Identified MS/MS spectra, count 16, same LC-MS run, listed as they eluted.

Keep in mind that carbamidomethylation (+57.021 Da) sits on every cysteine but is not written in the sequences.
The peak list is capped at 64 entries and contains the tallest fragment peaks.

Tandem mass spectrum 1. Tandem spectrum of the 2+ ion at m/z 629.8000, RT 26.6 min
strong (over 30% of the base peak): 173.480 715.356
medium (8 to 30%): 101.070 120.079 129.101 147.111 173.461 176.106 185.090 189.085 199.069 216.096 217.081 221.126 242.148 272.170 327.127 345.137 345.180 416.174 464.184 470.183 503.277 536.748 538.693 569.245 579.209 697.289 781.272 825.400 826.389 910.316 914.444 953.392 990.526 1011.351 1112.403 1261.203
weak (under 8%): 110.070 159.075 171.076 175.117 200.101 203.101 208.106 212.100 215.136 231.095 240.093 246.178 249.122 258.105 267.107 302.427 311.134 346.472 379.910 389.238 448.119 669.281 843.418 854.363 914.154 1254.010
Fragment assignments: [(147.111, "y_1"), (246.178, "y_2"), (503.277, "y_5"), (715.356, "y_7"), (843.418, "y_8"), (914.444, "y_9"), (217.081, "b_2"), (345.137, "b_3"), (416.174, "b_4"), (129.101, "y_1-H2O"), (825.400, "y_8-H2O"), (826.389, "y_8-NH3"), (199.069, "b_2-H2O"), (327.127, "b_3-H2O"), (189.085, "a_2"), (240.093, "int(GAE-H2O)"), (258.105, "int(GAE)"), (470.183, "int(PDGAE)"), (101.070, "imm. Q")]
Peptide candidates: {"DTQAQPDGAEVK": "99%"}
Share of listed intensity explained: 44% | Order not shown by the fragments: D1-T2, P6-D7, G8-E10

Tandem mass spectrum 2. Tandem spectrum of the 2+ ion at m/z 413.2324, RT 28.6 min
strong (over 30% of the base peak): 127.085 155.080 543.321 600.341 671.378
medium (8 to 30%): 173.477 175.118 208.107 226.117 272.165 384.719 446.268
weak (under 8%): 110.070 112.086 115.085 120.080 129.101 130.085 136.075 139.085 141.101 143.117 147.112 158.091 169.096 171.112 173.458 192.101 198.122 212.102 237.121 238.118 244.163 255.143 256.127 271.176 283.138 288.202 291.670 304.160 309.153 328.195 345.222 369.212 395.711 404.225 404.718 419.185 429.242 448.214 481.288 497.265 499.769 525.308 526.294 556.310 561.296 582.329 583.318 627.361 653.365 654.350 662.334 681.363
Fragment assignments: [(175.118, "y_1"), (288.202, "y_2"), (345.222, "y_3"), (446.268, "y_4"), (543.321, "y_5"), (272.165, "y_5++"), (600.341, "y_6"), (671.378, "y_7"), (384.719, "y_8++"), (155.080, "b_2"), (226.117, "b_3"), (283.138, "b_4"), (158.091, "y_1-NH3"), (271.176, "y_2-NH3"), (328.195, "y_3-NH3"), (429.242, "y_4-NH3"), (525.308, "y_5-H2O"), (526.294, "y_5-NH3"), (582.329, "y_6-H2O"), (583.318, "y_6-NH3"), (291.670, "y_6-H2O++"), (653.365, "y_7-H2O"), (654.350, "y_7-NH3"), (208.107, "b_3-H2O"), (127.085, "a_2"), (198.122, "a_3"), (255.143, "a_4"), (404.225, "precursor-H2O++"), (404.718, "precursor-NH3++"), (141.101, "int(PA-CO)"), (143.117, "int(GL-CO)"), (169.096, "int(PA)"), (171.112, "int(GL)"), (238.118, "int(GPT-H2O)"), (256.127, "int(GPT)"), (369.212, "int(PTGL)"), (112.086, "imm. R-NH3")]
Peptide candidates: {"GPAGPTGLR": "99%"}
Share of listed intensity explained: 89% | Order not shown by the fragments: none

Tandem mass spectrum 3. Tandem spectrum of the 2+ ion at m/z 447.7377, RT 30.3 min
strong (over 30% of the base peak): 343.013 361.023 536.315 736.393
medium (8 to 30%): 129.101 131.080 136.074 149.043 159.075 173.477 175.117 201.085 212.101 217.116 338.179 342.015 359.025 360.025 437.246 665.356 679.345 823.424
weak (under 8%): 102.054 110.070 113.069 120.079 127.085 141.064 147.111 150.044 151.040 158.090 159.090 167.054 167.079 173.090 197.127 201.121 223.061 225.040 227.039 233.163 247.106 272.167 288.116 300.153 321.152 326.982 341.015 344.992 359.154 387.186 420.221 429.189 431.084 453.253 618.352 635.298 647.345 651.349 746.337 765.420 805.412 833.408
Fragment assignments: [(175.117, "y_1"), (338.179, "y_2"), (437.246, "y_3"), (536.315, "y_4"), (665.356, "y_5"), (736.393, "y_6"), (823.424, "y_7"), (159.075, "b_2"), (359.154, "b_4"), (158.090, "y_1-NH3"), (321.152, "y_2-NH3"), (420.221, "y_3-NH3"), (647.345, "y_5-H2O"), (805.412, "y_7-H2O"), (141.064, "b_2-H2O"), (212.101, "b_3-H2O"), (131.080, "a_2"), (288.116, "int(SAE)"), (300.153, "int(AEV)"), (387.186, "int(SAEV)"), (102.054, "imm. E"), (136.074, "imm. Y")]
Peptide candidates: {"ASAEVVYR": "99%"}
Share of listed intensity explained: 40% | Order not shown by the fragments: none

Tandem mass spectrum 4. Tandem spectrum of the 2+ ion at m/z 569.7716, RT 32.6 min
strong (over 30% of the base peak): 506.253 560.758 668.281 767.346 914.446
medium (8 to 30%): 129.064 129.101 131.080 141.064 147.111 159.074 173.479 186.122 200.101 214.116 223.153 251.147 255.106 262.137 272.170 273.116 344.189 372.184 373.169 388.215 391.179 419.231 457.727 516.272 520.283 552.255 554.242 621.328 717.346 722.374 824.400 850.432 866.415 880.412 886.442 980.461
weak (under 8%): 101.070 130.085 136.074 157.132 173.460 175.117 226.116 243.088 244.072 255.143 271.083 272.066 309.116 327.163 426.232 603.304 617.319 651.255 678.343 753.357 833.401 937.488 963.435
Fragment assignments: [(147.111, "y_1"), (262.137, "y_2"), (391.179, "y_3"), (554.242, "y_4"), (668.281, "y_5"), (767.346, "y_6"), (866.415, "y_7"), (980.461, "y_8"), (159.074, "b_2"), (273.116, "b_3"), (372.184, "b_4"), (129.101, "y_1-H2O"), (130.085, "y_1-NH3"), (373.169, "y_3-H2O"), (651.255, "y_5-NH3"), (963.435, "y_8-NH3"), (141.064, "b_2-H2O"), (255.106, "b_3-H2O"), (131.080, "a_2"), (344.189, "a_4"), (560.758, "precursor-H2O++"), (186.122, "int(NV-CO)"), (214.116, "int(NV)"), (136.074, "imm. Y")]
Peptide candidates: {"GTNVVNYEDK": "99%"}
Share of listed intensity explained: 47% | Order not shown by the fragments: G1-T2

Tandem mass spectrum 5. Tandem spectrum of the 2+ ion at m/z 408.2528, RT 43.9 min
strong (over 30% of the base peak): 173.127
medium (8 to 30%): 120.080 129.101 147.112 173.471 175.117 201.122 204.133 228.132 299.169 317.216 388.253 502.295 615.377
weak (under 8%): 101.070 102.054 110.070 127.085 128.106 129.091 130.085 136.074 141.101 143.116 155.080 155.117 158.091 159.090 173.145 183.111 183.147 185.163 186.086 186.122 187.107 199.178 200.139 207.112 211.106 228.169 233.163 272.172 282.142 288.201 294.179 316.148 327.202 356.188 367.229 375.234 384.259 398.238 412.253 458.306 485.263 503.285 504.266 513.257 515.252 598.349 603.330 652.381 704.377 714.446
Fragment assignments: [(147.112, "y_1"), (204.133, "y_2"), (317.216, "y_3"), (388.253, "y_4"), (502.295, "y_5"), (615.377, "y_6"), (714.446, "y_7"), (201.122, "b_2"), (129.101, "y_1-H2O"), (130.085, "y_1-NH3"), (186.122, "y_2-H2O"), (187.107, "y_2-NH3"), (485.263, "y_5-NH3"), (598.349, "y_6-NH3"), (183.111, "b_2-H2O"), (173.127, "a_2"), (158.091, "int(NA-CO)"), (186.086, "int(NA)"), (200.139, "int(LN-CO)"), (228.132, "int(LN)"), (299.169, "int(LNA)"), (327.202, "int(VLN)"), (356.188, "int(NALG)"), (398.238, "int(VLNA)"), (412.253, "int(LNAL)")]
Peptide candidates: {"TVLNALGK": "99%"}
Share of listed intensity explained: 71% | Order not shown by the fragments: none

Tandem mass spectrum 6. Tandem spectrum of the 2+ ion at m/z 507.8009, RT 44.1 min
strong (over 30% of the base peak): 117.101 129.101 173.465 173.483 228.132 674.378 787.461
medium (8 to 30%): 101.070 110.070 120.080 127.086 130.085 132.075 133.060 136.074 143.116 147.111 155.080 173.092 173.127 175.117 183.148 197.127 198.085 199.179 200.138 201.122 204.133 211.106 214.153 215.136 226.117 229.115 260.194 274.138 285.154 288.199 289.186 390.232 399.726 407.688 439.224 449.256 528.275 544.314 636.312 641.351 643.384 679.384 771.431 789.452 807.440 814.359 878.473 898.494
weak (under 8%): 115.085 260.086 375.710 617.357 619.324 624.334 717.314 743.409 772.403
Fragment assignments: [(147.111, "y_1"), (289.186, "y_3"), (390.232, "y_4"), (617.357, "y_6"), (674.378, "y_7"), (787.461, "y_8"), (228.132, "b_2"), (129.101, "y_1-H2O"), (130.085, "y_1-NH3"), (201.122, "y_2-NH3"), (898.494, "y_9-NH3"), (449.256, "y_9-H2O++"), (211.106, "b_2-NH3"), (200.138, "a_2"), (285.154, "int(IGN)"), (101.070, "imm. Q")]
Peptide candidates: {"VQIGNITAAK": "99%"}
Share of listed intensity explained: 43% | Order not shown by the fragments: V1-Q2, N5-I6

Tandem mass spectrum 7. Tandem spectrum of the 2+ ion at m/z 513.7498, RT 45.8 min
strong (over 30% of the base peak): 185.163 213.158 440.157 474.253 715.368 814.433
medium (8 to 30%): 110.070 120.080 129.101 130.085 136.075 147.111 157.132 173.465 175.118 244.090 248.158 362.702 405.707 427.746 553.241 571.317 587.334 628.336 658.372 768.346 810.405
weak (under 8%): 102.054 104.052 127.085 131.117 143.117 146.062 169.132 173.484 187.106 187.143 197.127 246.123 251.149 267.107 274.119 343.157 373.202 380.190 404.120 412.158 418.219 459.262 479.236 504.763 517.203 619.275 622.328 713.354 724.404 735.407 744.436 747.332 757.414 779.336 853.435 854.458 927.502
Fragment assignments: [(147.111, "y_1"), (248.158, "y_2"), (474.253, "y_4"), (587.334, "y_5"), (724.404, "y_6"), (362.702, "y_6++"), (853.435, "y_7"), (440.157, "b_3"), (553.241, "b_4"), (779.336, "b_6"), (129.101, "y_1-H2O"), (130.085, "y_1-NH3"), (418.219, "y_7-H2O++"), (146.062, "a_1"), (412.158, "a_3"), (380.190, "int(EHL)"), (102.054, "imm. E"), (104.052, "imm. M"), (110.070, "imm. H")]
Peptide candidates: {"[Acetyl]-MEHLPETK": "99%"}
Share of listed intensity explained: 29% | Order not shown by the fragments: P5-E6
Apparently also in the isolation window: VIVSGPGLER/2 at m/z 513.80, with y_1 175.118, b_2 213.158, y_5 571.317, y_6 628.336, y_7 715.368, y_8 814.433

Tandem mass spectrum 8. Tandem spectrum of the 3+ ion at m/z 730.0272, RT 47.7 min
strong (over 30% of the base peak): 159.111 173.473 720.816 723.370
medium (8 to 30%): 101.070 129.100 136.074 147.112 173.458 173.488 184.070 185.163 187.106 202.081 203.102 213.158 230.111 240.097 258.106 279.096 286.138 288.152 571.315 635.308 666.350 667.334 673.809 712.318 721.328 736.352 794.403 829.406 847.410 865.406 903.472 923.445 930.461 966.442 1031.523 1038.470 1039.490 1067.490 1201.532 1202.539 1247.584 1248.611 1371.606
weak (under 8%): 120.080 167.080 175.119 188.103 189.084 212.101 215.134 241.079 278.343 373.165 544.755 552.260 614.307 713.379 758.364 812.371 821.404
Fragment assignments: [(147.112, "y_1"), (635.308, "y_5"), (736.352, "y_6"), (865.406, "y_7"), (966.442, "y_8"), (1067.490, "y_9"), (187.106, "b_2"), (288.152, "b_3"), (129.100, "y_1-H2O"), (159.111, "a_2"), (101.070, "imm. Q")]
Peptide candidates: {"SVTSTQTITTTTTETTQMQK": "90%"}
Share of listed intensity explained: 21% | Order not shown by the fragments: S1-V2, S4-T11, T16-Q19

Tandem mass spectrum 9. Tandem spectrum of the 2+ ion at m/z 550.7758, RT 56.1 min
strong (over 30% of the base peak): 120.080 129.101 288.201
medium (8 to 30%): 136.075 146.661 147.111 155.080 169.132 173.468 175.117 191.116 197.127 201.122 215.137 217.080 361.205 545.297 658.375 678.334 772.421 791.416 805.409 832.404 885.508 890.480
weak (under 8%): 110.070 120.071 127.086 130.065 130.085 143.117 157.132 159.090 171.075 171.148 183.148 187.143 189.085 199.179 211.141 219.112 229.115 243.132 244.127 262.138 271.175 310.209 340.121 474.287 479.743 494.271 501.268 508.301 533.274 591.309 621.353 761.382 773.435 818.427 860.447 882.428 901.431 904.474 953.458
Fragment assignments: [(147.111, "y_1"), (262.138, "y_2"), (361.205, "y_3"), (474.287, "y_4"), (621.353, "y_5"), (882.428, "y_7"), (953.458, "y_8"), (219.112, "b_2"), (129.101, "y_1-H2O"), (130.085, "y_1-NH3"), (244.127, "y_2-H2O"), (818.427, "y_7-CH4SO"), (191.116, "a_2"), (120.080, "imm. F")]
Peptide candidates: {"FANM[Oxidation]FIVDK": "99%"}
Share of listed intensity explained: 26% | Order not shown by the fragments: N3-M4

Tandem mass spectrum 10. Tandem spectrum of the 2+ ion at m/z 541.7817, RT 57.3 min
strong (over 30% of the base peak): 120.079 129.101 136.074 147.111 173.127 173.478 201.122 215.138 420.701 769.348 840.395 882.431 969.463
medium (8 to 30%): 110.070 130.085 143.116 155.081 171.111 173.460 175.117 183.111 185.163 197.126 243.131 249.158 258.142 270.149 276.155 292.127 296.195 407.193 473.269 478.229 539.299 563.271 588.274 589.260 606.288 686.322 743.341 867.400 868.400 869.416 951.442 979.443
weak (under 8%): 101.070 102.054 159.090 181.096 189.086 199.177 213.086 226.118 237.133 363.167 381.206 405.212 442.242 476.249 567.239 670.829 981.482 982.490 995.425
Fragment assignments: [(147.111, "y_1"), (276.155, "y_2"), (407.193, "y_3"), (478.229, "y_4"), (606.288, "y_5"), (769.348, "y_6"), (882.431, "y_7"), (969.463, "y_8"), (201.122, "b_2"), (129.101, "y_1-H2O"), (130.085, "y_1-NH3"), (258.142, "y_2-H2O"), (588.274, "y_5-H2O"), (589.260, "y_5-NH3"), (183.111, "b_2-H2O"), (296.195, "b_3-H2O"), (173.127, "a_2"), (292.127, "int(YQ)"), (405.212, "int(LYQ)"), (476.249, "int(LYQA)"), (101.070, "imm. Q"), (102.054, "imm. E"), (136.074, "imm. Y")]
Peptide candidates: {"ISLYQAMEK": "99%"}
Share of listed intensity explained: 51% | Order not shown by the fragments: none

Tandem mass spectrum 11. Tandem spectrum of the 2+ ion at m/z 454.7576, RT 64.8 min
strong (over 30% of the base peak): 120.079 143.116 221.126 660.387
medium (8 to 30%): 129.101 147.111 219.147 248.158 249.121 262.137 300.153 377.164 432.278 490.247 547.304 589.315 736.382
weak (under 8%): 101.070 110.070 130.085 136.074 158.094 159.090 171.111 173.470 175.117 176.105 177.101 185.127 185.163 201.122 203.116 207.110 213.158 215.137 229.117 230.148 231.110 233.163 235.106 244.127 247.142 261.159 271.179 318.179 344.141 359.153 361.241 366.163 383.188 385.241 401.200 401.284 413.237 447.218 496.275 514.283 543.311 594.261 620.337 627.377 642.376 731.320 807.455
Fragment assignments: [(147.111, "y_1"), (248.158, "y_2"), (361.241, "y_3"), (432.278, "y_4"), (547.304, "y_5"), (660.387, "y_6"), (807.455, "y_7"), (249.121, "b_2"), (129.101, "y_1-H2O"), (130.085, "y_1-NH3"), (230.148, "y_2-H2O"), (642.376, "y_6-H2O"), (231.110, "b_2-H2O"), (221.126, "a_2"), (185.127, "int(AL)"), (201.122, "int(ID-CO)"), (215.137, "int(LT)"), (229.117, "int(ID)"), (233.163, "int(FI-CO)"), (261.159, "int(FI)"), (300.153, "int(IDA)"), (401.200, "int(DALT)"), (413.237, "int(IDAL)"), (447.218, "int(FIDA)"), (120.079, "imm. F")]
Peptide candidates: {"TFIDALTK": "99%"}
Share of listed intensity explained: 63% | Order not shown by the fragments: none
Apparently also in the isolation window: GLFVIDDK/2 at m/z 453.75, with b_2 171.111, y_2 262.137, b_3 318.179, y_3 377.164, y_4 490.247, y_5 589.315, y_6 736.382

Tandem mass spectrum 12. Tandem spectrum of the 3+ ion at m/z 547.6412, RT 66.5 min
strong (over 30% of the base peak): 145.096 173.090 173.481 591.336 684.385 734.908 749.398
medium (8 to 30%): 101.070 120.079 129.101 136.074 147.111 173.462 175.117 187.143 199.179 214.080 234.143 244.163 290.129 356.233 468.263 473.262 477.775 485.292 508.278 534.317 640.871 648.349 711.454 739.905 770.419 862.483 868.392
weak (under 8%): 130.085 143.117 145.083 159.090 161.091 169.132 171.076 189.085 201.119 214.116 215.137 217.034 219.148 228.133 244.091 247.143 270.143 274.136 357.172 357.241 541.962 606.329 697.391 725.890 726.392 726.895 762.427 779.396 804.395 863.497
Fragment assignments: [(175.117, "y_1"), (485.292, "y_4"), (711.454, "y_6"), (356.233, "y_6++"), (477.775, "y_8++"), (534.317, "y_9++"), (591.336, "y_10++"), (640.871, "y_11++"), (684.385, "y_12++"), (734.908, "y_13++"), (770.419, "y_14++"), (173.090, "b_2"), (274.136, "b_3"), (468.263, "y_4-NH3"), (726.392, "y_13-NH3++"), (145.096, "a_2"), (541.962, "precursor-NH3+++"), (161.091, "int(TS-CO)"), (171.076, "int(TS-H2O)"), (189.085, "int(TS)"), (214.116, "int(VN)"), (228.133, "int(NI)"), (244.091, "int(QD)"), (357.172, "int(IQD)"), (101.070, "imm. Q"), (726.895, "y_13-NH3++ isotope")]
Peptide candidates: {"TATSVNIQDLLPGRR": "99%"}
Share of listed intensity explained: 54% | Order not shown by the fragments: Q8-D9, P12-R14

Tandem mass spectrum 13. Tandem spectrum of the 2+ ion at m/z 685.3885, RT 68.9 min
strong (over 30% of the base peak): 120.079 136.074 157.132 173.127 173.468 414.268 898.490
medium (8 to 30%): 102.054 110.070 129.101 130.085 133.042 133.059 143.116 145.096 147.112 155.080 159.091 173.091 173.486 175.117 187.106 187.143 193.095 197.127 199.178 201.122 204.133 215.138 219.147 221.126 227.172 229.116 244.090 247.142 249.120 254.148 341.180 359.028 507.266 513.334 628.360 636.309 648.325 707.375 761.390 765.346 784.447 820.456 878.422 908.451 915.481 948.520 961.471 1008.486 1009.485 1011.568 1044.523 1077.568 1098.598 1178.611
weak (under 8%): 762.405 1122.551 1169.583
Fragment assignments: [(147.112, "y_1"), (204.133, "y_2"), (414.268, "y_4"), (513.334, "y_5"), (628.360, "y_6"), (784.447, "y_8"), (898.490, "y_9"), (1011.568, "y_10"), (1098.598, "y_11"), (173.091, "b_2"), (129.101, "y_1-H2O"), (130.085, "y_1-NH3"), (187.106, "y_2-NH3"), (155.080, "b_2-H2O"), (254.148, "b_3-H2O"), (341.180, "b_4-H2O"), (145.096, "a_2")]
Peptide candidates: {"ATVSLNGVDVPLGK": "99%"}
Share of listed intensity explained: 34% | Order not shown by the fragments: A1-T2, G7-V8, P11-L12

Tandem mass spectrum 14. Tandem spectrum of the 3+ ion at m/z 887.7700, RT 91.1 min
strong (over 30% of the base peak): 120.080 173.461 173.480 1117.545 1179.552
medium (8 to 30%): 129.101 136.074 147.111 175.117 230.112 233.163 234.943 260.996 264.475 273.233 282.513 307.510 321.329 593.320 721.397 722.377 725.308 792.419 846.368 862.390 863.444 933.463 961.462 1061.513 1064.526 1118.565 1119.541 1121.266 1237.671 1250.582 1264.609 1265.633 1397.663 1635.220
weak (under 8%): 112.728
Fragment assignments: [(147.111, "y_1"), (593.320, "y_5"), (721.397, "y_6"), (792.419, "y_7"), (863.444, "y_8"), (1064.526, "y_11"), (1179.552, "y_12"), (1250.582, "y_13"), (1397.663, "y_14"), (862.390, "b_8"), (961.462, "b_9"), (1117.545, "b_11"), (1264.609, "b_12"), (129.101, "y_1-H2O"), (933.463, "y_9-NH3"), (233.163, "a_2"), (230.112, "int(SAA)"), (120.080, "imm. F")]
Peptide candidates: {"FIGDRDASVVGFFADGGSAAQGEFLK": "90%"}
Share of listed intensity explained: 50% | Order not shown by the fragments: F1-S8, V10-G11, G16-S18, G22-L25

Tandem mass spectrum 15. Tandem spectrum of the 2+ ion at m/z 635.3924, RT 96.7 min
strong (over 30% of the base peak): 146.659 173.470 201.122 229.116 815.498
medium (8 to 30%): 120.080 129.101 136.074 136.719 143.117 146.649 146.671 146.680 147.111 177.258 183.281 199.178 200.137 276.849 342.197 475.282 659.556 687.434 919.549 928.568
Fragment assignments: [(147.111, "y_1"), (475.282, "y_4"), (687.434, "y_6"), (815.498, "y_7"), (928.568, "y_8"), (229.116, "b_2"), (342.197, "b_3"), (129.101, "y_1-H2O"), (201.122, "a_2")]
Peptide candidates: {"DLLLQLVSLQK": "99%"}
Share of listed intensity explained: 37% | Order not shown by the fragments: D1-L2, L6-V7, S8-Q10

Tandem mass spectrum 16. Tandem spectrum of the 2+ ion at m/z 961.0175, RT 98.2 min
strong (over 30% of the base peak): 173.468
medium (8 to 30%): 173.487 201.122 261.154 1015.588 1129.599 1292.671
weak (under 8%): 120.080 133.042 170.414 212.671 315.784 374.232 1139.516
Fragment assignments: [(261.154, "y_3"), (374.232, "y_4"), (1015.588, "y_10"), (1129.599, "y_11"), (1292.671, "y_12"), (201.122, "b_2")]
Peptide candidates: {"LSLSDLYNGQLLETLGGK": "90%"}
Share of listed intensity explained: 28% | Order not shown by the fragments: L1-S2, L3-L6, G9-T14, G16-K18

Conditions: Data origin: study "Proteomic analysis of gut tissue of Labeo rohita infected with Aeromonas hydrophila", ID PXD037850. Sample from Labeo rohita. Proteins were cut into peptides with trypsin. MS/MS on Orbitrap Fusion, fragmentation by HCD.